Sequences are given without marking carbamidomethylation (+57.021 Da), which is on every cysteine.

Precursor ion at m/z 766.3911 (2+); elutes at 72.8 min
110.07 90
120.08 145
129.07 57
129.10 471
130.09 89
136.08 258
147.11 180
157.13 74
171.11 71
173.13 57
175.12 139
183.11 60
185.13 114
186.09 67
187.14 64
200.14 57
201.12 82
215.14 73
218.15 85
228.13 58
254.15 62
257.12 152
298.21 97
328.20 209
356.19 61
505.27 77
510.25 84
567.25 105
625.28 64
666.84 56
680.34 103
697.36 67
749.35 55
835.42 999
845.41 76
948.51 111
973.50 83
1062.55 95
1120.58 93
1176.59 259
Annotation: y7 (835.42) | y8 +I (948.51) | y9 +N (1062.55) | y10 +N (1176.59) | y12(2+) +GV (666.84) | b2 +AG (129.07) | b4 +AG (257.12) | b5 +V (356.19) | b8 +NNI (697.36) | b7-NH3 (567.25) | b8-NH3 (680.34) | a5 (328.20) | int. GAG (186.09) | int. NI-CO (200.14) | int. NI (228.13) | Y immonium (136.08)
Best candidate: AGAGVNNIPVKEYAE 0.98
Mass error: -0.1 ppm; Explained intensity: 52%; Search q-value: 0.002; Observed mass: 1530.768 Da; Stretches of unproven order: A1-G2, P9-E15

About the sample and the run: Enzyme: trypsin.